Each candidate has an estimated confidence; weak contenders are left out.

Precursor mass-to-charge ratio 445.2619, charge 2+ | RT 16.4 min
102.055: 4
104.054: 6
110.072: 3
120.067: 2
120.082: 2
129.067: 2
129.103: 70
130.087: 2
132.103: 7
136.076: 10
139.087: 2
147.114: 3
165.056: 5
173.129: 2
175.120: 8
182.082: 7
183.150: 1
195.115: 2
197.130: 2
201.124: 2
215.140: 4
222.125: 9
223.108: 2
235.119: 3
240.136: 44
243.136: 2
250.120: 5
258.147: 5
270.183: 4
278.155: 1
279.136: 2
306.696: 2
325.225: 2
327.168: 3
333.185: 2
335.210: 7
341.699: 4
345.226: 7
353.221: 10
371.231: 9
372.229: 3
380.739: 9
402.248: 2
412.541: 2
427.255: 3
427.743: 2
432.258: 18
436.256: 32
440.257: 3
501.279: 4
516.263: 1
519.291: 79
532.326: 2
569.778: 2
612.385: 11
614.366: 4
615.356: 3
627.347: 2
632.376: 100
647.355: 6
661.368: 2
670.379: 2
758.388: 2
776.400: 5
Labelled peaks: {"y1": 175.120, "y3": 345.226, "y4": 432.258, "y5": 519.291, "y6": 632.376, "y7(2+)": 380.739, "b2": 258.147, "b3": 371.231, "y5-H2O": 501.279, "y6-H2O": 614.366, "y7-NH3(2+)": 372.229, "b2-H2O": 240.136, "b3-H2O": 353.221, "b4-H2O": 440.257, "a1": 102.055, "parent-H2O(2+)": 436.256, "internal LS-CO": 173.129, "internal LS": 201.124}
Assignment: EKLSSGLR
Certainty: 99%
PTMs: none | Chemical formula: C37H68N12O13 | Calculated mass: 888.5029 Da | Matched intensity: 60% | Bonds covered: 6 of 7 | Protein: Flagellin (SAMN02745219_02768, A0A1M6K292) | Position in protein: 28-35 | Measured neutral mass: 888.509 Da | Specificity: one end was not made by the enzyme

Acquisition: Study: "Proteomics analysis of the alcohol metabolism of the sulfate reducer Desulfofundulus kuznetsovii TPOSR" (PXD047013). The biological material was derived from Desulfofundulus sp. TPOSR. Sample conditions: strain: TPOSR (DSM 110707); genome: GCF_011393055.1; material: cells; treatment: methanol (20 mM) as electron donor; time: mid-exponential phase. Protein digestion was performed with trypsin. Instrument: Orbitrap Exploris 480; fragmentation: HCD.